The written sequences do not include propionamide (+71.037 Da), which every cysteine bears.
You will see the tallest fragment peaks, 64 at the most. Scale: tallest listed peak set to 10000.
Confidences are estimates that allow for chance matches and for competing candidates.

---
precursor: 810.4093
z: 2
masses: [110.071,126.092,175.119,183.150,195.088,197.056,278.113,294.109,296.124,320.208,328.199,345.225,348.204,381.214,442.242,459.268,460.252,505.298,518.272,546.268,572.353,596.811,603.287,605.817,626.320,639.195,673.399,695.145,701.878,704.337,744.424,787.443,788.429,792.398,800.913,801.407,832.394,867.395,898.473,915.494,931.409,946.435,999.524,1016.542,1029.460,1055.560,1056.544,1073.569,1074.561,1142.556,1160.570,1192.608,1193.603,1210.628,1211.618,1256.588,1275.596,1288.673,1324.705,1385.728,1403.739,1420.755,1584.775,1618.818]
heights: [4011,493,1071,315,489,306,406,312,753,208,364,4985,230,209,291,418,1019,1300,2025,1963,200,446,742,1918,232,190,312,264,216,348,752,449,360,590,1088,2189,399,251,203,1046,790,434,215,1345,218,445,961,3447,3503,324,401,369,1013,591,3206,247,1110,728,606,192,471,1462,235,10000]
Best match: SFPGATSGSPRTELGR
Confidence in the match: 85%
Molecular formula: C68H110N22O24; Cleavages seen: 6 of 15
Explained peaks:
175.119  y1
345.225  y3
915.494  y8
1160.570  y11
1288.673  y13
1385.728  y14
1275.596  b13
328.199  y3-NH3
898.473  y8-NH3
1142.556  y11-H2O
801.407  precursor-H2O^2

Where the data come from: Source organism: Homo sapiens. Experimental condition: strain: HEK293T; material: cell lysate pulldown; extract: neutravidin affinity pulldown. Proteins were cut into peptides with trypsin. MS instrument: Orbitrap Exploris 480. Processing: isotope clusters collapsed and converted to charge 1; other peaks left as measured.